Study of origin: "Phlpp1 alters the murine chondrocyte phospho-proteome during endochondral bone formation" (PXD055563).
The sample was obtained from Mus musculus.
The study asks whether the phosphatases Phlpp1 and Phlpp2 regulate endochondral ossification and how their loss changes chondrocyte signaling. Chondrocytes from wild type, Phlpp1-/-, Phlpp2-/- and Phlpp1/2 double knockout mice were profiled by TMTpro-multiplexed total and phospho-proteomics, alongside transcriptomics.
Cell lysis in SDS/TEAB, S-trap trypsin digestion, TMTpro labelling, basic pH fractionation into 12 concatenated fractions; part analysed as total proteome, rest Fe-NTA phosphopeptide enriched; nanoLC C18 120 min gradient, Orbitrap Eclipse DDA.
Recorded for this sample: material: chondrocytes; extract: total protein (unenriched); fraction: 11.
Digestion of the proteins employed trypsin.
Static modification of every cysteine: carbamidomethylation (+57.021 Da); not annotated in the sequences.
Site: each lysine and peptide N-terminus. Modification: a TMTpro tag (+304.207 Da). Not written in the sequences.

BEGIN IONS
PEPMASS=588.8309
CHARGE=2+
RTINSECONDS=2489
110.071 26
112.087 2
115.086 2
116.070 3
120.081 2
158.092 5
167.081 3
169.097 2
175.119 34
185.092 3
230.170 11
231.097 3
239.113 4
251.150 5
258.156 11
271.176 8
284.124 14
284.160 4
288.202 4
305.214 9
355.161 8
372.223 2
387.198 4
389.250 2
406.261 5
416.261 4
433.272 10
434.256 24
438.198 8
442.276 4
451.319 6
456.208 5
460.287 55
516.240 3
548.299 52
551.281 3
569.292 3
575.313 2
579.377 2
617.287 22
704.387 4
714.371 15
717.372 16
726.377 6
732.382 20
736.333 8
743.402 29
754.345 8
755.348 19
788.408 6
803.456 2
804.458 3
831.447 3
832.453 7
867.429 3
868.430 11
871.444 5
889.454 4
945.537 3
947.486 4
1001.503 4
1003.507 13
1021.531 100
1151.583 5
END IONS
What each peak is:
460.287  y_4
175.119  y_1
743.402  y_7
434.256  b_1
717.372  b_4
284.124  internal PAD
305.214  whole tag
355.161  internal PADA
271.176  y_2-NH3
726.377  y_7-NH3
788.408  b_5
158.092  y_1-NH3
456.208  internal PADAT
406.261  a_1
871.444  b_6-H2O
288.202  y_2
442.276  y_4-H2O
889.454  b_6
569.292  internal PADATI
389.250  y_3
575.313  y_5
112.087  imm(R-NH3)
372.223  y_3-NH3
Proposed sequence: EPADATIR (confidence 99%)
Modifications: only the fixed ones; Calculated monoisotopic mass: 1175.6471 Da; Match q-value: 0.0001; Measured neutral mass: 1175.647 Da; Stretches of unproven order: P2-A3